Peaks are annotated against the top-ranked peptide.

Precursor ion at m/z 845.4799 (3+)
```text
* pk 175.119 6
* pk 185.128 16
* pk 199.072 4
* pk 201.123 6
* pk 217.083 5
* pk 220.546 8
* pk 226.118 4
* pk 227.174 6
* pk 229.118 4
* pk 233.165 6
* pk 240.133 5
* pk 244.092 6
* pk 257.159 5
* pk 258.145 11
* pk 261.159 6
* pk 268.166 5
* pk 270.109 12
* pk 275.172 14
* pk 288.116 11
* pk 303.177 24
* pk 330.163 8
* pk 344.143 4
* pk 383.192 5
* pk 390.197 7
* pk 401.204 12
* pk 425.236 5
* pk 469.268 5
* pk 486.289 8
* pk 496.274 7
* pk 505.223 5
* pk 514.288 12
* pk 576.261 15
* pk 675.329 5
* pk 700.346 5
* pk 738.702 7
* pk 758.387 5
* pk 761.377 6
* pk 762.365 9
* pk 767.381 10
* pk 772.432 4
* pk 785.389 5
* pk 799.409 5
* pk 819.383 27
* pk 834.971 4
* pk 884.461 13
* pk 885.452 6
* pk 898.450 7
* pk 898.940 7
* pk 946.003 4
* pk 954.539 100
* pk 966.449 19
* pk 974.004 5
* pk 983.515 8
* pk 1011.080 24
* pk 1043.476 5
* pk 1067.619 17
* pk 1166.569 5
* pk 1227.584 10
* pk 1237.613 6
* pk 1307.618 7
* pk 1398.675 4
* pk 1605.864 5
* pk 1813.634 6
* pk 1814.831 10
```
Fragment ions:
y1 175.119
y2 303.177
y6 772.432
y14^2 834.971
y17^2 954.539
y18^2 1011.080
y19^2 1067.619
b3 288.116
b4 401.204
b5 514.288
b3-H2O 270.109
b4-H2O 383.192
b5-H2O 496.274
a5 486.289
PAA internal 240.133
Best match: ASELLLPAAASLRQDLLLLQDQR (90%)
Chemical formula: C111H192N32O35
Calculated monoisotopic mass: 2533.4228 Da
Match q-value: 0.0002
Source protein: HAUS augmin-like complex subunit 5 (HAUS5, O94927)
Residues the ladder does not order: A1-E3, P7-A9, A10-L17, L18-D21
Probable co-eluting peptide: AIFTGHSAVVEDVAWHLLHESLFGSVADDQK (4+, m/z 845.42): b2 185.128, y2 275.172, y3 390.197, y4 505.223, y5 576.261, y6 675.329, y7 762.365, b8 785.389, y8 819.383, b9 884.461, y9 966.449, y11 1166.569

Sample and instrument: Sampled organism(s): Homo sapiens. Sample details: strain: HEK293; material: cell lysate; extract: GFP-Trap affinity pull-down. Proteolysis: trypsin. Instrument and fragmentation method: Q Exactive HF-X, HCD.